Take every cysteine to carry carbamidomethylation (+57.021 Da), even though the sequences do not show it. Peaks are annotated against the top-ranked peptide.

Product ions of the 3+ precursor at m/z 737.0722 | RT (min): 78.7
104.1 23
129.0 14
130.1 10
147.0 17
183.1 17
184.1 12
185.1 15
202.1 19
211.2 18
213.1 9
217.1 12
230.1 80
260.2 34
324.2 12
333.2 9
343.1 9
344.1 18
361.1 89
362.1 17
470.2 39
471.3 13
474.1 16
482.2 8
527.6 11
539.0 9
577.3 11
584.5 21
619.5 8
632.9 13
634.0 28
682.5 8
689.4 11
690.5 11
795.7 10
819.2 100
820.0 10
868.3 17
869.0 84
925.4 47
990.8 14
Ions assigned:
147.0  y1 +K
260.2  y2 +L
470.2  y4 +PI
819.2  y14 2+
925.4  y16 2+ +LV
990.8  y17 2+ +M
230.1  b2 +ND
361.1  b3 +M
474.1  b4 +L
129.0  y1-H2O
213.1  b2-NH3
343.1  b3-H2O
344.1  b3-NH3
202.1  a2
333.2  a3
527.6  y13 3+ or b10 2+
104.1  imm M
362.1  b3 isotope
471.3  y4 isotope
Assignment: NDMLVGGIRPHLYCLPILK
Confidence: 0.90
Next best: none found
Matched intensity: 63%
Order not fixed by the main ion series: N1-D2, G6-L15, P16-I17

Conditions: In terms of species, the sample is from Salmonella phage SPN3US. Conditions of this sample: material: cells; medium: M9CA medium with glucose. The proteins were cleaved with trypsin. The mass spectrometer used for acquisition was Orbitrap Fusion Lumos. Fragment tolerance: 0.5 m/z.